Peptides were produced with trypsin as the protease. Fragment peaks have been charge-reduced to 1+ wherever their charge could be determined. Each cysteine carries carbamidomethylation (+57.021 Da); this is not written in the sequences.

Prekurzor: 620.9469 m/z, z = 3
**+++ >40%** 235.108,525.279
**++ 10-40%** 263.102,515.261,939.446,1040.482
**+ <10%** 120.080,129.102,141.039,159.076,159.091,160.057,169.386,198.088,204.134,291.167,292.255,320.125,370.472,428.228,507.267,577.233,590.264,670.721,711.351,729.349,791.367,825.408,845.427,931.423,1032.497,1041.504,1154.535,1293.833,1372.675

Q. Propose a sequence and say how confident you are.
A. {"DFGTGGTANTGGNWPHSGK": 0.99}

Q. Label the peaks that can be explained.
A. 235.11 = a(2), 525.28 = y(5), 939.45 = y(9), 263.10 = b(2), 1040.48 = y(10), 120.08 = immonium F, 291.17 = y(3), 320.13 = b(3), 1154.54 = y(11), 825.41 = y(7), 428.23 = y(4), 204.13 = y(2), 507.27 = y(5)-18, 711.35 = y(6), 791.37 = y(17)-17^2, 159.09 = immonium W, 129.10 = y(1)-18, 159.08 = GT internal

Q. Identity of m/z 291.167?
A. m/z 291.167 is due to y(3), that is, the last 3 residues (SGK), charge 1+.

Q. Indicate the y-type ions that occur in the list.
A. y2, y3, y4, y5, y6, y7, y9, y10 and y11.